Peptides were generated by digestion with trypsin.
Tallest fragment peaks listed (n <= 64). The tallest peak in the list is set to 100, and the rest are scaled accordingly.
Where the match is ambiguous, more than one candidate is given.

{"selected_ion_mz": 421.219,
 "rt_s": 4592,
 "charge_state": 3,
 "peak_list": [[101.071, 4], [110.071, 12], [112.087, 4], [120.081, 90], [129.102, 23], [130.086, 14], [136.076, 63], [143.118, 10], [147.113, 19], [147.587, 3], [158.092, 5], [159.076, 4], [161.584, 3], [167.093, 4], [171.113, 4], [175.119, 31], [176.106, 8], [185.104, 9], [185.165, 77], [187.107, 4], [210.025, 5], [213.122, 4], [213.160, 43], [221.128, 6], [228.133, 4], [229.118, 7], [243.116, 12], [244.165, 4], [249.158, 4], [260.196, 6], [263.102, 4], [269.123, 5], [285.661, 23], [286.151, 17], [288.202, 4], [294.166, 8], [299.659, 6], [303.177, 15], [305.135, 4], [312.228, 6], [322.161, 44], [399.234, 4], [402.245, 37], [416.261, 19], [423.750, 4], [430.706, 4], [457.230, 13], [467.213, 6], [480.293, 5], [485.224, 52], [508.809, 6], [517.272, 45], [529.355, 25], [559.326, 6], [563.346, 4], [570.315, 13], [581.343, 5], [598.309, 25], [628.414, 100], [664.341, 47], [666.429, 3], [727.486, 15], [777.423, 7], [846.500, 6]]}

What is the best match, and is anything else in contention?
[Formyl]-RHYLFDVQR
Match confidence: 85%

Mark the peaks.
imm. Q (101.07) | imm. H (110.07) | imm. R-NH3 (112.09) | imm. F (120.08) | imm. Y (136.08) | y1-NH3 (158.09) | b2++ (161.58) | y1 (175.12) | b1 (185.10) | int(VQ) (228.13) | b3++ (243.12) | int(FD) (263.10) | y2-NH3 (286.15) | a2 (294.17) | b4++ (299.66) | y2 (303.18) | b2-NH3 (305.14) | b2 (322.16) | y3 (402.25) | b6++ (430.71) | a3 (457.23) | b3-H2O (467.21) | b3 (485.22) | y4 (517.27) | a4 (570.32) | b4 (598.31) | y5 (664.34) | y6 (777.42)

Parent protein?
ATP synthase peripheral stalk subunit b, mitochondrial (Atp5pb, Q9CQQ7), residues 163 to 171.

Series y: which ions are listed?
y1, y2, y3, y4, y5 and y6.

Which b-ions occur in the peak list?
b1, b2, b3, b4 and b6.

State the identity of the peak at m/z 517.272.
m/z 517.272, ion y4, the last 4 residues (DVQR), charge 1+.